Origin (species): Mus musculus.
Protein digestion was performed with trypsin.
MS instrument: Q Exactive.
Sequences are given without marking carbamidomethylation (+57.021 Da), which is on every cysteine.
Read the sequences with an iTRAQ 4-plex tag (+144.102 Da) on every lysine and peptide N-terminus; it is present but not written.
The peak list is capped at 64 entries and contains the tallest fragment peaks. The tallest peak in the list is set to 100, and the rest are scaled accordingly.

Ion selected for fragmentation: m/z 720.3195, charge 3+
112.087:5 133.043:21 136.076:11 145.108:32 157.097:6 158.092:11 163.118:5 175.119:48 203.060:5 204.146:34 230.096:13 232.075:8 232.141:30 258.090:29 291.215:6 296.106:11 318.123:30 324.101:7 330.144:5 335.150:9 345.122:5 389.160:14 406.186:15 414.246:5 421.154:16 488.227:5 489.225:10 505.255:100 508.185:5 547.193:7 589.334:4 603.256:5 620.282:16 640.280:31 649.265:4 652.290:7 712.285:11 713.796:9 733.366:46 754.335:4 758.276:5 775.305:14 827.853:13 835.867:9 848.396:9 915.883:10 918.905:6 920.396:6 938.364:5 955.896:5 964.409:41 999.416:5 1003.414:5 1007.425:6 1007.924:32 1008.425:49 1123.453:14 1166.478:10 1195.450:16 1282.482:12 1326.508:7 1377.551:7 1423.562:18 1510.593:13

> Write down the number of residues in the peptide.
16 residues in total.

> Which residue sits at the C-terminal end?
Arginine, written R.

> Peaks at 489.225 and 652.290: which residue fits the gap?
The step is 163.065; tyrosine (Y) has residue mass 163.063 and matches it.

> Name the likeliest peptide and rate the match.
1) SPCYIDRDCDLDVACR - 0.99

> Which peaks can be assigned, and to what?
y4 = 505.255, y8 = 1008.425, y1 = 175.119, y6 = 733.366, y15^2+ = 964.409, a1 = 204.146, whole tag = 145.108, y10^2+ = 640.280, y2-17 = 318.123, b1 = 232.141, int(PC) = 258.090, imm C(cam) = 133.043, int(PCY) = 421.154, y5 = 620.282, y3 = 406.186, y3-17 = 389.160, y9 = 1123.453, int(PC-28) = 230.096, b12^2+ = 827.853, y1-17 = 158.092, int(CY-28) = 296.106, imm Y = 136.076, b3 = 489.225, y14^2+ = 915.883, b10^2+ = 713.796, y13^2+ = 835.867, y7 = 848.396, y2 = 335.150, int(AC) = 232.075, int(DRDC) = 547.193, b4 = 652.290, int(CY) = 324.101, y11-17 = 1377.551, y5-17 = 603.256, imm R-17 = 112.087, y15-17^2+ = 955.896, y4-17 = 488.227, int(PCYID) = 649.265, y12^2+ = 754.335

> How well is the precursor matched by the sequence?
The computed m/z is 720.3194; the error is therefore +0.2 ppm.

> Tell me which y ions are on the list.
y1, y2, y3, y4, y5, y6, y7, y8, y9, y10, y12, y13, y14 and y15.

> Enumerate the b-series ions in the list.
b1, b3, b4, b10 and b12.

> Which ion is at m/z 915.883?
The identity of the m/z 915.883 peak is y14^2+: the last 14 residues (CYIDRDCDLDVACR), charge 2+.